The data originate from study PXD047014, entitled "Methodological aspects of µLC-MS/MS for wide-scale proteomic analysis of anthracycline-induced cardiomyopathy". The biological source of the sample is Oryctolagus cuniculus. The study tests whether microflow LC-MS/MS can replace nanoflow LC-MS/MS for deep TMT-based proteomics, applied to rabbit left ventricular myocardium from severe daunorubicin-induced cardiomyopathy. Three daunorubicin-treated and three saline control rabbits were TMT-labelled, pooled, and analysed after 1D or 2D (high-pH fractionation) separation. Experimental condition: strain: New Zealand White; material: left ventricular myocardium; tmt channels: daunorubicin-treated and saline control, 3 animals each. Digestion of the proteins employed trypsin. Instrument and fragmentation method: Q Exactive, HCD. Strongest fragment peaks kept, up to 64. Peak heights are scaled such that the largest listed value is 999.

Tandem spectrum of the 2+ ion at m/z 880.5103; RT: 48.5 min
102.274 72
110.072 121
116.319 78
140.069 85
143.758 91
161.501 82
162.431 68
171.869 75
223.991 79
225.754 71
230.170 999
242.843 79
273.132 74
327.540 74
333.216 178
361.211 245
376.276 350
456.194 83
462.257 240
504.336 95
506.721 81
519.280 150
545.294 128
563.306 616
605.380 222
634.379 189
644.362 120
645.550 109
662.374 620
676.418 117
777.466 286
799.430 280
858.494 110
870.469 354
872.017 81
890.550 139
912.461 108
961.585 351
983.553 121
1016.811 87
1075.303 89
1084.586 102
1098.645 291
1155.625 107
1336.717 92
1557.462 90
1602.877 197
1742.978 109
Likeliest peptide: [TMT6plex]-MTTVHAITATQK[TMT6plex]
How sure: almost certain, 99%
Chemical formula: C71[13C]8H136N18[15N]2O22S
Precursor error: -0.4 ppm
Share of listed intensity explained: 71%
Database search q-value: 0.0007
Cleavage: one end was not made by the enzyme
Marked peaks:
230.170	cleaved tag
662.374	b4
563.306	b3
870.469	b6
961.585	y7
376.276	y1
1098.645	y8
777.466	y5
799.430	b5
361.211	b1
462.257	b2
605.380	y3
634.379	a4
333.216	a1
890.550	y6
545.294	b3-H2O
110.072	immonium H
983.553	b7
644.362	b4-H2O
676.418	y4
504.336	y2